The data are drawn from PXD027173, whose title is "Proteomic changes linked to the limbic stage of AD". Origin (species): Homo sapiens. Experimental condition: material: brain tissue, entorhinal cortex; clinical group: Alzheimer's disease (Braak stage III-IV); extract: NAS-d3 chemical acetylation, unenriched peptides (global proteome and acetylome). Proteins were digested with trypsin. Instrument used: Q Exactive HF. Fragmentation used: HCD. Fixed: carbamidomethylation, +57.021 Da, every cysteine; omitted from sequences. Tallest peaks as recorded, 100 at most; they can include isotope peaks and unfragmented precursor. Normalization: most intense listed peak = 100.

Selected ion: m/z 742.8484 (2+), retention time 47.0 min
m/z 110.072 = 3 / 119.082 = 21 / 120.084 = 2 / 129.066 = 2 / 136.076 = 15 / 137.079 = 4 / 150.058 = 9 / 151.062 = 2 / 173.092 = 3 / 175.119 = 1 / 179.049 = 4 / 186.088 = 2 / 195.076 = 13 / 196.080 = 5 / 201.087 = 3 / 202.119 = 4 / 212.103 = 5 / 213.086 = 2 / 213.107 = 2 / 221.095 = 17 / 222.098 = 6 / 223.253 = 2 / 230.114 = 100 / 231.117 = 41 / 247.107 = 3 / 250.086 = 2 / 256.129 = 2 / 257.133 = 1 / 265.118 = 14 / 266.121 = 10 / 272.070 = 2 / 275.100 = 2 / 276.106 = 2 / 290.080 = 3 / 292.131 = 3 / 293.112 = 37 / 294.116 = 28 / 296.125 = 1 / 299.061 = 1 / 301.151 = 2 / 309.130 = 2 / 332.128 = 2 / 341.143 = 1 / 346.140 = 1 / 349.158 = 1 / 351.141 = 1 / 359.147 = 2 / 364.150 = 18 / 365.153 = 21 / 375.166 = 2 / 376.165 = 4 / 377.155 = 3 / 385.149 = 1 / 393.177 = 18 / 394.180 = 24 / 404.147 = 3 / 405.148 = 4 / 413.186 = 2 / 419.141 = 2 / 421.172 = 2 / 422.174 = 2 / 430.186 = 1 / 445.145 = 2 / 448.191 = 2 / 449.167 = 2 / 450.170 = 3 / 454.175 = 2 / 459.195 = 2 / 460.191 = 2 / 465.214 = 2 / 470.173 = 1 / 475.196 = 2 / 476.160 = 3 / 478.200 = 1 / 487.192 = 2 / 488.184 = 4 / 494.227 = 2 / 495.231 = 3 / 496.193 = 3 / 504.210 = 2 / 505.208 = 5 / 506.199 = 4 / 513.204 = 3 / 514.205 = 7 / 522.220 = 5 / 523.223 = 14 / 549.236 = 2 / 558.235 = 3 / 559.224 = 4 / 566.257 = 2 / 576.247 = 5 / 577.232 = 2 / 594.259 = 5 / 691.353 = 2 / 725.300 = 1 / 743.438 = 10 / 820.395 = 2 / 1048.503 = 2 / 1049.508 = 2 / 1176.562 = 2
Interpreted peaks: 175.12 is y1+ +R | 691.35 is y6+ | 820.40 is y7+ +E | 1048.50 is y9+ +EV | 1176.56 is y10+ +Q | 309.13 is b3+ +NGH | 110.07 is immonium H | 1049.51 is y9+ 13C
Suggested sequence: NGHQEVESPFQGR 90%
PTMs: none
Formula: C62H93N21O22
Monoisotopic mass: 1483.6804 Da
Intensity explained: 2%
Neutral mass: 1483.682 Da